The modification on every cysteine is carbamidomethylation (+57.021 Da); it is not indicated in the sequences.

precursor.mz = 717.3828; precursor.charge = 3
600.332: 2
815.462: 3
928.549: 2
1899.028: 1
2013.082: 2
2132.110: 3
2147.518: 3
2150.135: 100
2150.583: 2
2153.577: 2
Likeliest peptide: HNFTIMTK(+86.04)YISKPENLK
P(correct): 35%
Could also be: n/a
Neutral mass: 2149.127 Da
Fragment ions:
| m/z | ion |
|---|---|
| 600.332 | y5 |
| 815.462 | y7 |
| 928.549 | y8 |
| 1899.028 | y15 |
| 2013.082 | y16 |
| 2150.135 | prec |

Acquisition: Origin (species): Mus musculus. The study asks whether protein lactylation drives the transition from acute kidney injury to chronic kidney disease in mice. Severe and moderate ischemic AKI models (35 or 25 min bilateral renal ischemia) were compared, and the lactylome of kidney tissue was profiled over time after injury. Sample conditions: material: kidney. Digestion: trypsin. These spectra were measured on timsTOF Pro. Multiply charged fragments may be listed at their singly charged m/z, since the data were charge-deconvoluted.